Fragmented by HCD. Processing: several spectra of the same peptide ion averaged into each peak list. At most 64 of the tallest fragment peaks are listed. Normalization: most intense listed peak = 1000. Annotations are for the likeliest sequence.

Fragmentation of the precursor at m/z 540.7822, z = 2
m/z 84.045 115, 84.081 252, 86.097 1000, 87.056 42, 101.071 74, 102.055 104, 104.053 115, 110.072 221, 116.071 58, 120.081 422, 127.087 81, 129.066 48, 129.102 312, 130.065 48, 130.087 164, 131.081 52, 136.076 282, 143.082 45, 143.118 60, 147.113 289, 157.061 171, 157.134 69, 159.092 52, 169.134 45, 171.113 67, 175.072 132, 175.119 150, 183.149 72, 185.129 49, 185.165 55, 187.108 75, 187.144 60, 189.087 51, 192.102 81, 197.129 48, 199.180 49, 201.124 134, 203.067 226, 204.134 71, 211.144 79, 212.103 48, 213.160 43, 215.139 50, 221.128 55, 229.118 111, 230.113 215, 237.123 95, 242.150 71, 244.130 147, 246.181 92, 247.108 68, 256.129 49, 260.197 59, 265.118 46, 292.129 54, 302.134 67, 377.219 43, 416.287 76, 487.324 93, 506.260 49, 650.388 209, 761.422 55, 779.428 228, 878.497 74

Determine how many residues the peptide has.
Its length is 10 residues.

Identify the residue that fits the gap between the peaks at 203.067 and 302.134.
The two peaks differ by 99.067; this matches valine (V), residue mass 99.068.

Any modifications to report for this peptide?
No.

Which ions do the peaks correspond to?
- y1 +K, 147.113
- y2 +V, 246.181
- y4 +GL, 416.287
- y5 +A, 487.324
- y6 +Y, 650.388
- y7 +E, 779.428
- y8 +V, 878.497
- b2 +SD, 203.067
- b3 +V, 302.134
- y1-H2O, 129.102
- y1-NH3, 130.087
- y7-H2O, 761.422
- a2, 175.072
- int AGL, 242.150
- int YAG, 292.129
- E-H2O immonium, 84.045
- K-NH3 immonium, 84.081
- L/I immonium, 86.097
- E immonium, 102.055
- Y immonium, 136.076

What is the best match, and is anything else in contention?
SDVEYAGLVK
Match confidence: near certain
Alternatives: nothing close

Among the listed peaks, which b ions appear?
b2 and b3.

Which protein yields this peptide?
DNA polymerase III subunit alpha (dnaE, P10443), residues 544 to 553.

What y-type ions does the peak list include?
y1, y2, y4, y5, y6, y7 and y8.